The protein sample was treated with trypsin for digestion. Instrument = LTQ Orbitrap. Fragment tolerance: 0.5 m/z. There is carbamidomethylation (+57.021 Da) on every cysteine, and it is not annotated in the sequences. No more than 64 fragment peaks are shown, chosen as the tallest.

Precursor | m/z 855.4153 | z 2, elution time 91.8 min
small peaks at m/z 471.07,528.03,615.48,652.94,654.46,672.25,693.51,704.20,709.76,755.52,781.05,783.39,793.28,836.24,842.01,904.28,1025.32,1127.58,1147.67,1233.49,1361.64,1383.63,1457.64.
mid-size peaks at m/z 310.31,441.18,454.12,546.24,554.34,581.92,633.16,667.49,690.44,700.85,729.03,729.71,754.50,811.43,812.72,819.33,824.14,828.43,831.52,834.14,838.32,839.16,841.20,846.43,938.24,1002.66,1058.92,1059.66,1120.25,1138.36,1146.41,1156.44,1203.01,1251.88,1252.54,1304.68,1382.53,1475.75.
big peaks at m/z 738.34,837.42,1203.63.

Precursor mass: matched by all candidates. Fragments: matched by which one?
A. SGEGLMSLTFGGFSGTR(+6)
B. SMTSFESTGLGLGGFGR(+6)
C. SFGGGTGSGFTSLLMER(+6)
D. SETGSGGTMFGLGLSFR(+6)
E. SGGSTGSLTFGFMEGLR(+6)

Result: C, SFGGGTGSGFTSLLMER(+6).

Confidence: confident
Ions assigned: 310.31 y2; 441.18 y3; 546.24 b7-H2O; 554.34 y4; 633.16 b8-H2O; 652.94 y12 2+; 667.49 y5; 690.44 b9-H2O; 700.85 y14-H2O 2+; 738.34 y15 2+; 754.50 y6; 755.52 y6 13C; 837.42 b10-H2O or y7-H2O; 846.43 precursor-H2O 2+; 1002.66 y8; 1025.32 b12-H2O; 1059.66 y9; 1146.41 y10; 1156.44 b13; 1203.63 y11; 1304.68 y12; 1361.64 y13; 1382.53 b15-H2O; 1383.63 b15-H2O 13C; 1457.64 y15-H2O; 1475.75 y15